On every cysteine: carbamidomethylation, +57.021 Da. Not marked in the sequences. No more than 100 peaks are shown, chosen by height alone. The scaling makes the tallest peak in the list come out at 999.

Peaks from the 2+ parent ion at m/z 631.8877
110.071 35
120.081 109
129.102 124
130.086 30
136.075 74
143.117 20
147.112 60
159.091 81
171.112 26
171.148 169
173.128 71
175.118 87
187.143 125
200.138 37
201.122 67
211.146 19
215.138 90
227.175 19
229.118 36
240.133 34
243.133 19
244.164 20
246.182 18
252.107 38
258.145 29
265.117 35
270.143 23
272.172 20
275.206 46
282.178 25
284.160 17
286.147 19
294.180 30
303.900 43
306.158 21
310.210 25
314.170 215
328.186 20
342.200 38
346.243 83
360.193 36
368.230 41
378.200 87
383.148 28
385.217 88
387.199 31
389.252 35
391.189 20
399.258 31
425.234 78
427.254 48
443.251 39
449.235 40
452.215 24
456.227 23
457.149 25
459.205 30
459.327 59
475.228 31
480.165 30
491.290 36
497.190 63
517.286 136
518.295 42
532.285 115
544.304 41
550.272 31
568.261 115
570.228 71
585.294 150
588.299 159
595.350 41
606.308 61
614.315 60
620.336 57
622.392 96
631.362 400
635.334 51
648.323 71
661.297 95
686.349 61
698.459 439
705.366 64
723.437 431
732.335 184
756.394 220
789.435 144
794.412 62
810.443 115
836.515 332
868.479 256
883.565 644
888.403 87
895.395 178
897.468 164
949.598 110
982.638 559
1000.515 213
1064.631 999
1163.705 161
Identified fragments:
129.102,y1-H2O
130.086,y1-NH3
136.075,Imm-Y
147.112,y1
171.148,a2
275.206,y2
314.170,b3
328.186,int VDL
342.200,int DLI
346.243,y3
360.193,int ITY-H2O
378.200,int ITY
399.258,a4
427.254,b4
443.251,int DLIT
449.235,int TYIA
459.327,y4
622.392,y5
723.437,y6
836.515,y7
949.598,y8
1064.631,y9
1163.705,y10
Best hit: VVDLITYIAKK (high, 99%)
PTMs: none; Molecular formula: C60H103N13O16; Theoretical neutral mass: 1261.7646 Da; Mass error: -2.9 ppm; Matched intensity: 33%; Backbone bonds with an ion: 10 of 10; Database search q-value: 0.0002; Source protein: Glyceraldehyde-3-phosphate dehydrogenase (PPAR00522_LOCUS9515, A0A7S0UZL8); Residues: 352-362

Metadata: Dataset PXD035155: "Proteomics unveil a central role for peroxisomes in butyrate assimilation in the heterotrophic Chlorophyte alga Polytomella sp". In terms of species, the sample is from Polytomella sp. SAG 198.80. Sample conditions: strain: SAG 198.80; material: cells; medium: HBP medium with butyrate (1 gC/L); time: exponential growth phase. enzyme=trypsin. Mass spectrometer: Q Exactive HF.